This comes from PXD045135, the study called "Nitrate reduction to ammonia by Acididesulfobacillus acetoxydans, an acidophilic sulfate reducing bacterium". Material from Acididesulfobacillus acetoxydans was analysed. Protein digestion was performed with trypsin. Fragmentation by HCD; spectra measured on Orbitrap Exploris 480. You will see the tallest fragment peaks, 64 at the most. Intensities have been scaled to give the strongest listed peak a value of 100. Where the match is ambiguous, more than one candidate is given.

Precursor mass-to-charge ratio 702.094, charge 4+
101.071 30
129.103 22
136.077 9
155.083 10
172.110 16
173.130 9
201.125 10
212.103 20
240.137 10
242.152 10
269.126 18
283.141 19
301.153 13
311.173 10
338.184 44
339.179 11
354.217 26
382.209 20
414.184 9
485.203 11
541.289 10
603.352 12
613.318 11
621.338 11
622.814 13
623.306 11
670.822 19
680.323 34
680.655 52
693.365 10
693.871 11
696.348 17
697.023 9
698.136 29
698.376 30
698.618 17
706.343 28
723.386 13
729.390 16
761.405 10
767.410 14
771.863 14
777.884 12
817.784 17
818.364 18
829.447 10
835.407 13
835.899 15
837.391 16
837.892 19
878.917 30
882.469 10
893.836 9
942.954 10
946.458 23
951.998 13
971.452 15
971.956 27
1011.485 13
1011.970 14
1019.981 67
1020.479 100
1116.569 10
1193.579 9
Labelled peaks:
338.184 → y(2) +YR
818.364 → y(8)
946.458 → y(9) +K
1116.569 → y(11) +AV
622.814 → y(12)(2+) +Q
696.348 → y(13)(2+) +F
777.884 → y(14)(2+) +Y
835.407 → y(15)(2+) +D
878.917 → y(16)(2+) +S
942.954 → y(17)(2+) +Q
971.452 → y(18)(2+) +G
1019.981 → y(19)(2+) +P
680.323 → y(19)(3+)
212.103 → b(3) +GGP
269.126 → b(4) +G
382.209 → b(5) +L
767.410 → b(9)
621.338 → b(8)-18
354.217 → a(5)
283.141 → internal QPG
485.203 → internal PGQSD
101.071 → imm Q
136.077 → imm Y
680.655 → y(19)(3+)+i
971.956 → y(18)(2+)+i
1020.479 → y(19)(2+)+i
Interpretation: GGPGLGSIQPGQSDYFQAVKGGGHGDYR
Probability correct: 0.90
Lower-ranked matches: none found
PTMs: none; Calculated monoisotopic mass: 2804.3267 Da; Share of listed intensity explained: 56%; Bonds covered: 15 of 27; Neutral mass: 2804.347 Da; Residues whose order the peaks leave open: G1-P3, G6-Q9, A18-V19, G21-D26, Y27-R28